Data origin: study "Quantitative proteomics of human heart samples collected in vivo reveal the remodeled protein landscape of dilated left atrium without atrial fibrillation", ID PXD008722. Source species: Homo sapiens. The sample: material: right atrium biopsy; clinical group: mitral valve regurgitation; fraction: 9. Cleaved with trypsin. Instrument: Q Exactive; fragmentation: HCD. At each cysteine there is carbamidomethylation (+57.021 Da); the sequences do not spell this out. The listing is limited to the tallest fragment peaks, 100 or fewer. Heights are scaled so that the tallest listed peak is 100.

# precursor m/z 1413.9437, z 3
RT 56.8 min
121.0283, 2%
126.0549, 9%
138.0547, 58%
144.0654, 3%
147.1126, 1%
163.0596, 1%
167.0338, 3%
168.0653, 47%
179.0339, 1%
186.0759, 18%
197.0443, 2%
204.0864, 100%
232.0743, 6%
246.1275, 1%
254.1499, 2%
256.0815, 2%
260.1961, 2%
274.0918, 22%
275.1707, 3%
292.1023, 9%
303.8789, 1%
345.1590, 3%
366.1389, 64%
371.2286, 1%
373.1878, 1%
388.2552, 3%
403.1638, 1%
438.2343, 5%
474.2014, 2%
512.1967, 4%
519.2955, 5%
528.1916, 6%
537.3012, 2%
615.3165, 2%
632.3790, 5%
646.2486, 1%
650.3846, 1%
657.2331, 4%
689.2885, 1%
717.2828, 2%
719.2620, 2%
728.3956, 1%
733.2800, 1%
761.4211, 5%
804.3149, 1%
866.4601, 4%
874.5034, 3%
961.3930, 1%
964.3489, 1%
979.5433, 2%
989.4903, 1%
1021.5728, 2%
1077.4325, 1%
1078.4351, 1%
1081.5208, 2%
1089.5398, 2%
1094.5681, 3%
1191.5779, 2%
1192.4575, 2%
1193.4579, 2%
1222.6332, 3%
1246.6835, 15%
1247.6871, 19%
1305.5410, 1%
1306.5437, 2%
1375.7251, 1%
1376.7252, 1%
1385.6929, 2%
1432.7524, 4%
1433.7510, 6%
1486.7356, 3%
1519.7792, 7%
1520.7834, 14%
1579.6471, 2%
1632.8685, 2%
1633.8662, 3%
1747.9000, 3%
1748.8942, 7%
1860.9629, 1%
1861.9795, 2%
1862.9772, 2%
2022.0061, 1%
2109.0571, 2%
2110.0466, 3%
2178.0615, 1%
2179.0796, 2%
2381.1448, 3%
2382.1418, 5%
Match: SLTFN(HexNAc4Hex5Fuc1NeuAc1)ETYQDISELVYGAK selected as M+2
How sure: good, 90%
Next best: none
Modifications: an N-glycan of composition HexNAc4Hex5Fuc1NeuAc1 on N5 | Theoretical neutral mass: 4236.7878 Da | Matched intensity: 67% | Cleavages seen: 11 of 18 | Protein's organism: Homo sapiens | Residues the ladder does not order: S1-E6, S12-E13, G17-A18
Ion assignments: 138.0547 (oxonium HexNAc fragment) | 144.0654 (oxonium HexNAc fragment) | 147.1126 (y1) | 168.0653 (oxonium HexNAc-2H2O) | 186.0759 (oxonium HexNAc-H2O) | 204.0864 (oxonium HexNAc) | 274.0918 (oxonium NeuAc-H2O) | 275.1707 (y3) | 292.1023 (oxonium NeuAc) | 366.1389 (oxonium HexHexNAc) | 438.2343 (y4) | 512.1967 (oxonium HexHexNAcFuc) | 528.1916 (oxonium Hex2HexNAc) | 537.3012 (y5) | 650.3846 (y6) | 657.2331 (oxonium HexHexNAcNeuAc) | 761.4211 (y7-18) | 866.4601 (y8) | 979.5433 (y9) | 1089.5398 (Y0^2) | 1094.5681 (y10) | 1222.6332 (y11) | 1385.6929 (y12) | 1486.7356 (y13) | 2178.0615 (Y0) | 2179.0796 (Y0+i) | 2381.1448 (Y1) | 2382.1418 (Y1+i)